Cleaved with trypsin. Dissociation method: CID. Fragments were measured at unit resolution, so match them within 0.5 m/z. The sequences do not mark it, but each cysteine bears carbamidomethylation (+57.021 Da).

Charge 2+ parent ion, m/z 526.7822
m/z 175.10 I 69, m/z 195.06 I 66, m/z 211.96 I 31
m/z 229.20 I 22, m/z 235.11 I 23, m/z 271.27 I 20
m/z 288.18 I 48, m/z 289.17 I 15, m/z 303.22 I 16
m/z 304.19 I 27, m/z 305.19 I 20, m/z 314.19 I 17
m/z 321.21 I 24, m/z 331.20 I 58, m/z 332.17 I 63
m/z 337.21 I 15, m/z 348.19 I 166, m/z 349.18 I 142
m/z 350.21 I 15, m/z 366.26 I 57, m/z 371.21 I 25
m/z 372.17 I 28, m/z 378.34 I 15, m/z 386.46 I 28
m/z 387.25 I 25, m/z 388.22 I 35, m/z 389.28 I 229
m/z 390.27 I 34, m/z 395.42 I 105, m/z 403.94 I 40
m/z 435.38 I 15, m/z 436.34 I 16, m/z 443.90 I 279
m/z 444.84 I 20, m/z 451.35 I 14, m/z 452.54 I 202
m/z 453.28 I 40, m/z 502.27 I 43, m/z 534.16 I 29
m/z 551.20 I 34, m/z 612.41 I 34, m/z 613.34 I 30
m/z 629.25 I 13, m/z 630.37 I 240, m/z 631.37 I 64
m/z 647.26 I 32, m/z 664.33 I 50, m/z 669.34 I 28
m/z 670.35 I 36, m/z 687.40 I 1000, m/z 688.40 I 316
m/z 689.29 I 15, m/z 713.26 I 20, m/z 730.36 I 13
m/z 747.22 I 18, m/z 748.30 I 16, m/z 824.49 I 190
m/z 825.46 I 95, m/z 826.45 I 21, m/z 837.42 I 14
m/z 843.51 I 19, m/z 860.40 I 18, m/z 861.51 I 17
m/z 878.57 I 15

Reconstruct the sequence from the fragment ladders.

For precursor m/z 526.7822 and charge 2+: neutral mass 1051.550 Da.

The y-ion series, read from the C-terminus, with a start of 19.018 (water plus a proton):
y1 175.10: +156.08 = R
y2 288.18: +113.08 = L/I
y3 389.28: +101.10 = T
y4 502.27: +112.99 = L/I
y5 630.37: +128.10 = K/Q
y6 687.40: +57.03 = G
y7 824.49: +137.09 = H
From the last y ion to the intact peptide (MH+): 228.07 = a mass that would fit D + L/I, or E + V, or M + P, or N + N

b ladder, read from the N-terminal end, beginning with a proton (1.007):
b2 229.20: +228.19 = a mass that would fit D + L/I, or E + V, or M + P, or N + N
b3 366.26: +137.06 = H
b5 551.20: +184.94 = a mass that would fit A + N, or G + K/Q
b6 664.33: +113.13 = L/I
Last b ion to MH+ minus water: 370.22 = an unassigned stretch

Combined: {228.19}HG(K/Q)LTLR. These steps give only the mass of each gap. L = Leu or Ile.

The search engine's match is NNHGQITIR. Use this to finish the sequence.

228.19 = NN (calculated 228.086)
The whole peptide comes to 1051.552 Da, against 1051.550 measured.

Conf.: very high, 99%
Fragment matches: 175.10 -> y1, 211.96 -> b2-NH3, 229.20 -> b2, 288.18 -> y2, 348.19 -> b3-H2O, 366.26 -> b3, 371.21 -> y3-H2O, 372.17 -> y3-NH3, 389.28 -> y3, 390.27 -> y3 isotope, 502.27 -> y4, 534.16 -> b5-NH3, 551.20 -> b5, 612.41 -> y5-H2O, 630.37 -> y5, 631.37 -> y5 isotope, 647.26 -> b6-NH3, 664.33 -> b6, 669.34 -> y6-H2O, 670.35 -> y6-NH3, 687.40 -> y6, 688.40 -> y6 isotope, 824.49 -> y7, 825.46 -> y7 isotope